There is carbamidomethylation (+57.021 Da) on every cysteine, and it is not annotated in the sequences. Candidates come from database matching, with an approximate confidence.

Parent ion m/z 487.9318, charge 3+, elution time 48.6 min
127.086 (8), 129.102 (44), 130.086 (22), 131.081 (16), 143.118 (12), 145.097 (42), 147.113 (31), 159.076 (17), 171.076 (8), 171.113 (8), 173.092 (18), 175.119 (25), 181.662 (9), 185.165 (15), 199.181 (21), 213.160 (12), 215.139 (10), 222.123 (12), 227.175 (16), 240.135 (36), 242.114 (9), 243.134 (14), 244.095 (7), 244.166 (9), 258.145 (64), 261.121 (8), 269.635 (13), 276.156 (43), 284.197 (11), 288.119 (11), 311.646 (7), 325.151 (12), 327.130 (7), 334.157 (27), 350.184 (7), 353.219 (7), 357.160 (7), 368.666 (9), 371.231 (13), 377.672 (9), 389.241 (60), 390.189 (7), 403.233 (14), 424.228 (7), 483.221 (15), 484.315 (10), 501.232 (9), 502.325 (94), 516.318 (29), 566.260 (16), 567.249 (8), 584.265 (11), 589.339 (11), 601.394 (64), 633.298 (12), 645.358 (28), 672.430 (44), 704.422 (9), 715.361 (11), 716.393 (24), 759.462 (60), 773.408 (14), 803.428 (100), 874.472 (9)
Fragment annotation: 147.11 y1; 276.16 y2; 389.24 y3; 502.33 y4; 601.39 y5; 672.43 y6; 759.46 y7; 258.15 b2; 501.23 b4; 129.10 y1-H2O; 130.09 y1-NH3; 371.23 y3-H2O; 484.32 y4-H2O; 240.14 b2-H2O; 483.22 b4-H2O; 242.11 b4-H2O^2+; 584.27 b5-H2O; 131.08 int(SA-CO); 143.12 int(AV-CO); 159.08 int(SA); 171.11 int(AV); 185.17 int(VL-CO); 199.18 int(LL-CO); 213.16 int(VL); 215.14 int(LE-CO); 227.18 int(LL); 243.13 int(LE); 244.10 int(QD); 284.20 int(AVL)
Hits:
#1 EKQDTTSAVLLEK - confident, 99%
Modified residues: none
Chemical formula: C62H108N16O24
Calculated monoisotopic mass: 1460.7722 Da
Bonds covered: 9 of 12
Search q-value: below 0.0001
From protein: Bacterioferritin BfrA (bfr, P9WPQ9)
Protein positions: 110-122
Species: Mycobacterium tuberculosis
Likely interfering peptide: TASAELLDR, 2+, precursor 488.26. Ions: 173.09 b2; 175.12 y1; 403.23 y3; 516.32 y4; 645.36 y5; 716.39 y6; 803.43 y7

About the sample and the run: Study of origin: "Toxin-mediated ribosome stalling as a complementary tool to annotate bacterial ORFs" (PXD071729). The sample analysed here came from Mycobacterium tuberculosis H37Rv. Digestion of the proteins employed trypsin. MS/MS acquired on Orbitrap Eclipse.